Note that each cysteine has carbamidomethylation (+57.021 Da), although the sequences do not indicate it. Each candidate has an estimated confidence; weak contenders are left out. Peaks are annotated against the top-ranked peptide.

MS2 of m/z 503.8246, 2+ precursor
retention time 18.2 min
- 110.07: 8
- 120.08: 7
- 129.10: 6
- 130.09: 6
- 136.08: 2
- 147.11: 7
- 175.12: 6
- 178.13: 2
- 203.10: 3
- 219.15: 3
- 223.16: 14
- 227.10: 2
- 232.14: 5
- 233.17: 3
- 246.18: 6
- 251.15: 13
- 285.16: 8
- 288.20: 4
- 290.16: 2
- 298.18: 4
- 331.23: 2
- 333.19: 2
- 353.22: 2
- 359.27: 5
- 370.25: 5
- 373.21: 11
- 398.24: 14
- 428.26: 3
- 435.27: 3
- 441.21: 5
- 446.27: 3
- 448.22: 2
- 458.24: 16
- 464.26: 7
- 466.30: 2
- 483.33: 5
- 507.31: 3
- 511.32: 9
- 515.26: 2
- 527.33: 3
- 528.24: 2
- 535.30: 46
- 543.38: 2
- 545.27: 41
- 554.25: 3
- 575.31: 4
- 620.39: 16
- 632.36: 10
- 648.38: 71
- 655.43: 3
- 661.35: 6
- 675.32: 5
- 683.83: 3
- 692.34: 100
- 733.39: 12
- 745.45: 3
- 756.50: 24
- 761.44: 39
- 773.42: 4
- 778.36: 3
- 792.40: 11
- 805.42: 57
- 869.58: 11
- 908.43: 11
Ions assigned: 110.07 is imm(H), 129.10 is y1-H2O, 130.09 is y1-NH3, 147.11 is y1, 223.16 is a2, 246.18 is y2, 251.15 is b2, 285.16 is internal-GGVA, 290.16 is b3-H2O, 359.27 is y3, 464.26 is b5, 507.31 is a6, 535.30 is b6, 620.39 is a7, 648.38 is b7, 756.50 is y8, 869.58 is y9
Hits:
1. HLGGVAIIVK - 0.99
Modifications: none | Molecular formula: C47H83N13O11 | Calculated mass: 1005.6335 Da | Error: +1.1 ppm | Intensity explained: 36% | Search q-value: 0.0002

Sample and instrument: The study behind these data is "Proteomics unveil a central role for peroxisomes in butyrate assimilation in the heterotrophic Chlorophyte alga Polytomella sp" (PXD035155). The specimen is from Polytomella sp. SAG 198.80. Recorded for this sample: strain: SAG 198.80; material: cells; medium: HAP medium with acetate (1 gC/L); time: exponential growth phase. Digestion protease: trypsin. The experiment used Q Exactive HF as its mass spectrometer.